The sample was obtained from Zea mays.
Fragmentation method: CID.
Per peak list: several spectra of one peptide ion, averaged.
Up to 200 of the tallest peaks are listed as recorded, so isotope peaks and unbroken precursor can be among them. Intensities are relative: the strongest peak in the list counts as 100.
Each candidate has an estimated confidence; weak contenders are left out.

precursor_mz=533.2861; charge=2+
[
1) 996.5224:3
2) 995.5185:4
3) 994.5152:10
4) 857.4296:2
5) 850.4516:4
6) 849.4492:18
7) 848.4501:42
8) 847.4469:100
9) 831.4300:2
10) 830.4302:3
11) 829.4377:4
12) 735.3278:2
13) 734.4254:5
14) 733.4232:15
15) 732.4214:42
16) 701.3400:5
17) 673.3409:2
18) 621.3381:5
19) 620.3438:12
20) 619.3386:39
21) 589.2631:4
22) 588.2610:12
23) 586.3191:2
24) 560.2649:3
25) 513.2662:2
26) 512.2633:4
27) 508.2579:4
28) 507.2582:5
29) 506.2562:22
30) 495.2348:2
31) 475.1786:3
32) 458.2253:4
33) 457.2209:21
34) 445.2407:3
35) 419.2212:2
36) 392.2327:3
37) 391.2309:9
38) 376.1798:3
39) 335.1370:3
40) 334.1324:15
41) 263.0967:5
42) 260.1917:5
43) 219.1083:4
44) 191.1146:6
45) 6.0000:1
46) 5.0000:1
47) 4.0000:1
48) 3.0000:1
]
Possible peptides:
1. AFDLLDMLK 0.99
Mods: none
Formula: C49H80N10O14S
Explained intensity: 89%
Order taken from the database: L8-K9
Marked peaks:
260.19	y2+
391.23	y3+
506.26	y4+
619.34	y5+
732.42	y6+
847.45	y7+
994.52	y8+
219.11	b2+
334.13	b3+
829.44	y7-H2O+
191.11	a2+
263.10	FD internal
376.18	FDL internal
457.22	DLLD internal
335.14	b3+ isotope
392.23	y3+ isotope
458.23	DLLD internal isotope
507.26	y4+ isotope
620.34	y5+ isotope
621.34	y5+ 2nd isotope
733.42	y6+ isotope
734.43	y6+ 2nd isotope
830.43	y7-H2O+ isotope
831.43	y7-H2O+ 2nd isotope
848.45	y7+ isotope
849.45	y7+ 2nd isotope
850.45	y7+ 3rd isotope
995.52	y8+ isotope
996.52	y8+ 2nd isotope